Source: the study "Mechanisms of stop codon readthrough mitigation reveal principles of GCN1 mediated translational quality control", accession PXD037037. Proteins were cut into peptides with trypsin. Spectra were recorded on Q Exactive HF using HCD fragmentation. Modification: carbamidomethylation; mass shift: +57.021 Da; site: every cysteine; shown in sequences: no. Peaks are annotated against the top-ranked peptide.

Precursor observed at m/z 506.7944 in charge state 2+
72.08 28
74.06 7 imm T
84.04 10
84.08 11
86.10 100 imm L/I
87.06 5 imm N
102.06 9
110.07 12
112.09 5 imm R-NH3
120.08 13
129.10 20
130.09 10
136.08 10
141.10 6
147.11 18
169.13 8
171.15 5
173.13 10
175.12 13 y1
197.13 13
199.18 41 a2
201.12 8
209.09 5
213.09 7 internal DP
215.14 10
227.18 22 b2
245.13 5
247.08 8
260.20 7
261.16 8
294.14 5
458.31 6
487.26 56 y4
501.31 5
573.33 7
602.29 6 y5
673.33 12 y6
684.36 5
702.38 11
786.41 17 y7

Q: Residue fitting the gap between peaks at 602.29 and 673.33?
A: Observed difference: 71.04. Matching residue: alanine (A). Residue mass: 71.04.

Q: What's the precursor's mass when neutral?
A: Neutral mass: 1011.574 Da; formula: (m/z − 1.00728) × 2.

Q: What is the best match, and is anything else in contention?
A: LLLADPNTR (99%)

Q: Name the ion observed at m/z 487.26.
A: That peak, m/z 487.26, is y4: the last 4 residues (PNTR), charge 1+.

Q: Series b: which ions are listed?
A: b2.

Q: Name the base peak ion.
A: Ion imm L/I is the peak at m/z 86.10: the immonium ion of leucine or isoleucine.

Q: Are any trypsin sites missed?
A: No, none.